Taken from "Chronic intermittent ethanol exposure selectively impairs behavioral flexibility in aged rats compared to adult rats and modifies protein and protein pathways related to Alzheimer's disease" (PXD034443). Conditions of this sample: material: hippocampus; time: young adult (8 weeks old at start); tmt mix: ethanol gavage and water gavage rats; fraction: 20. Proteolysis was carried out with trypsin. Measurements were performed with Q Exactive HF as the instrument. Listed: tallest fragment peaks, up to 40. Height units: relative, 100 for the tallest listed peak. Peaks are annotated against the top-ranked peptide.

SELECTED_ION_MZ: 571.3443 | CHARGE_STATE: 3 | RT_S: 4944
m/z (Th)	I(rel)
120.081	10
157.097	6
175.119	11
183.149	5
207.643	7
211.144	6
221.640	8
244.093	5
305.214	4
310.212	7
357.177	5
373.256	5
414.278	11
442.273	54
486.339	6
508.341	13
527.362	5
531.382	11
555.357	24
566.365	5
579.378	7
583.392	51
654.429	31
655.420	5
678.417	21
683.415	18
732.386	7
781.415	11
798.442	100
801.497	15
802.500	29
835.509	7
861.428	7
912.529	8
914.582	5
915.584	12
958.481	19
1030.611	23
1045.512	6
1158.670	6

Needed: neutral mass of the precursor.
Multiplying (m/z − 1.00728) by 3 gives a neutral mass of 1711.011 Da.

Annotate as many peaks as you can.
imm. F: 120.081
y1: 175.119
PL-CO internal: 183.149
PL internal: 211.144
b1²⁺: 221.640
QD internal: 244.093
tag ion: 305.214
PLV internal: 310.212
LQD internal: 357.177
y3: 373.256
a1: 414.278
b1: 442.273
y4: 486.339
a2: 527.362
b2: 555.357
y5-NH3: 566.365
y5: 583.392
y6: 654.429
a3: 655.420
b3: 683.415
b4-NH3: 781.415
b4: 798.442
y7: 801.497
y8: 914.582

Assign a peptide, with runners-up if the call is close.
[TMTpro]-HLQDLFAPLVVR
Confidence: 99%

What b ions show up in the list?
b1, b2, b3 and b4.

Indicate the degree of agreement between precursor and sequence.
Since the calculated m/z is 571.3441, the error works out to +0.3 ppm.